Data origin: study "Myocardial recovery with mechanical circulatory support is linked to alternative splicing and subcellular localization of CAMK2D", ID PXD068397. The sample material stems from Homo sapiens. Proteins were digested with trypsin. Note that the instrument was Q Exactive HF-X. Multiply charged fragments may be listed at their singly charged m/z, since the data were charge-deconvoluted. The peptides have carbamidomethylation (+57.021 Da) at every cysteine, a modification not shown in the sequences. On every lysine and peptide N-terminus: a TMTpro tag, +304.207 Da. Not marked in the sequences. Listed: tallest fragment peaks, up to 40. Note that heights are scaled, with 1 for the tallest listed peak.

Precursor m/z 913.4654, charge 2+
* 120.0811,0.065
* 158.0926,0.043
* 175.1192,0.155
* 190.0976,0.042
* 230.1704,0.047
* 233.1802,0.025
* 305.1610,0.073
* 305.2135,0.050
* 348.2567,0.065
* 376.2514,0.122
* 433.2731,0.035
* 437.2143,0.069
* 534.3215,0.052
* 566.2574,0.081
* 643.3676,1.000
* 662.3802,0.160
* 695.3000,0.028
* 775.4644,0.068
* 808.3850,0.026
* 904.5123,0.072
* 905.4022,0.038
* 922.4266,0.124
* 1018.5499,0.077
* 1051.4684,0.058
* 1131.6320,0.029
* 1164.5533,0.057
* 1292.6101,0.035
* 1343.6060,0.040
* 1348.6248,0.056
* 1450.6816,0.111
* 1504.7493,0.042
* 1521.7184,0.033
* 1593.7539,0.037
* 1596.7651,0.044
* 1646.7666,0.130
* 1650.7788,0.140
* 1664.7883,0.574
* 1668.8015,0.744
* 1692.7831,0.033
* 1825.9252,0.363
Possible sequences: {"AGTQIENIEEDFR": "confident, 99%"}
Modifications: only the fixed ones; Chemical formula: C72[13C]7H125N19[15N]2O28; Theoretical neutral mass: 1824.9178 Da; Precursor mass error: -0.9 ppm; Residues whose order the peaks leave open: none
Fragment assignments: [(1825.93, "prec"), (662.38, "b4"), (175.12, "y1"), (922.43, "y7"), (376.25, "b1"), (1450.68, "y12"), (566.26, "y4"), (1018.55, "b7"), (305.16, "y2-NH3"), (904.51, "b6"), (437.21, "y3"), (775.46, "b5"), (120.08, "imm(F)"), (348.26, "a1"), (1051.47, "y8"), (1164.55, "y9"), (534.32, "b3"), (305.21, "tag ion"), (158.09, "y1-NH3"), (1504.75, "b11"), (905.40, "y7-NH3"), (433.27, "b2"), (1292.61, "y10"), (1131.63, "b8"), (695.30, "y5"), (808.39, "y6")]